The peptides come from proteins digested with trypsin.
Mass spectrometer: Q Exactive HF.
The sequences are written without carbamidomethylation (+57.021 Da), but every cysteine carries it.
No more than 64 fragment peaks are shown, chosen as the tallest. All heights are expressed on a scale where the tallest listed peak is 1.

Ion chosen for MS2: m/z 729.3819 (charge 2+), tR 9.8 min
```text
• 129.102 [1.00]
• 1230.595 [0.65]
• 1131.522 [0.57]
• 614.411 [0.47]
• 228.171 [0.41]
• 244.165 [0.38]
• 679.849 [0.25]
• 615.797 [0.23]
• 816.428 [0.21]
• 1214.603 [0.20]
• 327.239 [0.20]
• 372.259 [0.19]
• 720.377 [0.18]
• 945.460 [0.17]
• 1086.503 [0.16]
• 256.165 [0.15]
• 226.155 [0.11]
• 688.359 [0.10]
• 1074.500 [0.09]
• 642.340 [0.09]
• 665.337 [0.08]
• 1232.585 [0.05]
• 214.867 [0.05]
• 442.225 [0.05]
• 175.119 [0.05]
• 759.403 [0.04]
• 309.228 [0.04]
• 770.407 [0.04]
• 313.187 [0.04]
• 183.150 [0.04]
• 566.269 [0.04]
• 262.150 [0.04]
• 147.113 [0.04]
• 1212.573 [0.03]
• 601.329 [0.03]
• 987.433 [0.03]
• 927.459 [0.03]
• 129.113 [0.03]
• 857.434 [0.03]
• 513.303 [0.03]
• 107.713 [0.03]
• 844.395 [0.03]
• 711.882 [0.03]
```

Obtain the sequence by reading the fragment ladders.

The precursor m/z of 729.3819 at charge 2+ translates to a neutral mass of 1456.749 Da.

y ladder, read from the C-terminal end, beginning with water plus a proton (19.018):
y1 147.113: +128.095 = K
y2 244.165: +97.052 = P
y3 372.259: +128.094 = K
y? 601.329: +229.070 = a gap that could be D + N
y? 688.359: +87.030 = S
y? 759.403: +71.044 = A
y? 816.428: +57.025 = G
y? 945.460: +129.032 = E
y? 1074.500: +129.040 = E
y? 1131.522: +57.022 = G
y? 1230.595: +99.073 = V
Going from the last y ion to the whole peptide (MH+): 227.16 = a gap that could be K + V

b series, N-terminal end first, starting from the mass of a proton (1.007):
b2 228.171: +227.164 = a gap that could be K + V
b3 327.239: +99.068 = V
b? 513.303: +186.064 = a gap that could be W, or A + D, or E + G
b? 642.340: +129.037 = E
b? 770.407: +128.067 = a gap that could be Q, or A + G
b? 857.434: +87.027 = S
b? 1086.503: +229.069 = a gap that could be D + N
b? 1214.603: +128.100 = K
Delta mass, final b ion to full peptide (MH+ minus water): 225.14 = a gap that could be K + P

That gives {227.164}VGEEGAS{229.069}KPK; these steps do not settle the rest.

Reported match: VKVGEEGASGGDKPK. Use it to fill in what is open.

VK accounts for the 227.164 gap (calc. 227.163).
GGD accounts for the 229.069 gap (calc. 229.070).
Calculated mass 1456.752 Da; observed 1456.749 Da.

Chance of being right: 0.99
Fragment annotation: {"y1-H2O": 129.102, "y13": 1230.595, "y12": 1131.522, "b2": 228.171, "y2": 244.165, "y14++": 679.849, "y13++": 615.797, "y9": 816.428, "b13": 1214.603, "b3": 327.239, "y3": 372.259, "p-H2O++": 720.377, "y10": 945.460, "b12": 1086.503, "y2-H2O": 226.155, "y7": 688.359, "y11": 1074.500, "b6": 642.340, "y8": 759.403, "b3-H2O": 309.228, "b8": 770.407, "y12++": 566.269, "y1": 147.113, "y13-H2O": 1212.573, "y6": 601.329, "y10-H2O": 927.459, "b9": 857.434, "b5": 513.303}